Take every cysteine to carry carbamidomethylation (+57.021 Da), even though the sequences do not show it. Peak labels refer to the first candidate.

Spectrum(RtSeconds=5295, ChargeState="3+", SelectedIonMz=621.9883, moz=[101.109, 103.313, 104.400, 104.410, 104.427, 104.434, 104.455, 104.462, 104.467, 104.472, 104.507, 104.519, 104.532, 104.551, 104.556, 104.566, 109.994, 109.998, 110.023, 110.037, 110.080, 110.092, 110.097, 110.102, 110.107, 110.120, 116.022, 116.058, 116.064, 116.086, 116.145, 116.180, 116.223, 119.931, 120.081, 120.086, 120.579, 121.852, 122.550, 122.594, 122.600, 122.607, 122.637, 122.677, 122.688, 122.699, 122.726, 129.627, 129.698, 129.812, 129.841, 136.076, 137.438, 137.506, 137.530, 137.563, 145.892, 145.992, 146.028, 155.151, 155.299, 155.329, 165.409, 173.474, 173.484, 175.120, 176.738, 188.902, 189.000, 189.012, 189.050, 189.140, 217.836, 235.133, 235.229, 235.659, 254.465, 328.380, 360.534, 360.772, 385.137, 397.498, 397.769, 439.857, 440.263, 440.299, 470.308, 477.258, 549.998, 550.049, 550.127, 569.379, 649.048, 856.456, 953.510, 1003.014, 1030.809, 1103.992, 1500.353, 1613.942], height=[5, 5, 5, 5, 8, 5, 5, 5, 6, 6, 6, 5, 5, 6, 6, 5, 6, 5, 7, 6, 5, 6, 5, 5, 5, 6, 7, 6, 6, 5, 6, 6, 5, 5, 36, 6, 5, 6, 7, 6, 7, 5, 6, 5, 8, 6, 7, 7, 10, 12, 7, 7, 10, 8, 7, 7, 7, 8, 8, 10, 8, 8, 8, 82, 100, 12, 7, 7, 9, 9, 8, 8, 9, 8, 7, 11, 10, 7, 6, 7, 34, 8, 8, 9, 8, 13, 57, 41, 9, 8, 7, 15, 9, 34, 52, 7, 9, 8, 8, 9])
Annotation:
175.120  y1
470.308  y4
235.659  y4++
569.379  y5
856.456  y8
953.510  y9
477.258  y9++
385.137  PGDD internal
120.081  F immonium
136.076  Y immonium
Candidate: ELLTSYGFPGDDVPVVR
P(correct): 90%
Modifications: none; Monoisotopic mass: 1862.9414 Da; Matched intensity: 27%; Backbone bonds with an ion: 5 of 16; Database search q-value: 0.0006; Species: Nitratidesulfovibrio vulgaris; Order not shown by the fragments: E1-F8, G10-D12, P14-V16

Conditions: The sample under study is from Nitratidesulfovibrio vulgaris str. Hildenborough. Recorded for this sample: strain: Hildenborough DSM 644; material: whole cell pellet; treatment: no sulfamethoxazole; dose: 0 µM; medium: hydrogen, acetate, sulfate; time: day 31, late stationary phase; extract: tryptic digest of crude extract. Enzymatic digestion was performed using trypsin. Instrument and fragmentation method: Orbitrap Fusion, HCD.